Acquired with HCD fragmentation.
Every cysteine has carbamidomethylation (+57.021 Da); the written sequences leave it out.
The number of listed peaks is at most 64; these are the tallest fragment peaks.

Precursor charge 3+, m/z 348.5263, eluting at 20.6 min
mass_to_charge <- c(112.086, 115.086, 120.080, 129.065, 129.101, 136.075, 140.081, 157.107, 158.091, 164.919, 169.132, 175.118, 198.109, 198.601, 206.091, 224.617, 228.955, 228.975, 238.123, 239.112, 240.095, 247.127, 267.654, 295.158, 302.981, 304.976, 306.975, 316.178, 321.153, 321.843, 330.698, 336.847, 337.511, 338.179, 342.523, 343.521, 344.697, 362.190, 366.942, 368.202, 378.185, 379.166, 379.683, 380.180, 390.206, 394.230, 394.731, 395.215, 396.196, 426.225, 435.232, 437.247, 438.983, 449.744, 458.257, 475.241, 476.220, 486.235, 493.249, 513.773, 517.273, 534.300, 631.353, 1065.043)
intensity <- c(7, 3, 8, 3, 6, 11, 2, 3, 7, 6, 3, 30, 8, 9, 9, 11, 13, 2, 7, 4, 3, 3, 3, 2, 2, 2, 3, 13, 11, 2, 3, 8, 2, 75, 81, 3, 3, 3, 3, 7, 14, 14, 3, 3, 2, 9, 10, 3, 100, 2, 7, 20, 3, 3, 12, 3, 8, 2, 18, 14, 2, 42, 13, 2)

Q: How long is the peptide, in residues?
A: 8 residues in total.

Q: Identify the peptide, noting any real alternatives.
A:
  QQRPPVYR: 99%

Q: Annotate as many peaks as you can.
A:
immonium R-17: 112.086
immonium Y: 136.075
y1-18: 157.107
y1-17: 158.091
y1: 175.118
b3-18^2: 198.109
b3-17^2: 198.601
b2-18: 239.112
b2-17: 240.095
b4-17^2: 247.127
y4^2: 267.654
y5^2: 316.178
y2-17: 321.153
y2: 338.179
precursor-18^3: 342.523
b6-18^2: 344.697
y6^2: 394.230
b3-18: 395.215
b3-17: 396.196
b7-18^2: 426.225
b7^2: 435.232
y3: 437.247
y7-17^2: 449.744
y7^2: 458.257
b4-17: 493.249
y4-17: 517.273
y4: 534.300
y5: 631.353

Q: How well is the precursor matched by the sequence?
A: The error is -9.7 ppm relative to the theoretical m/z of 348.5297.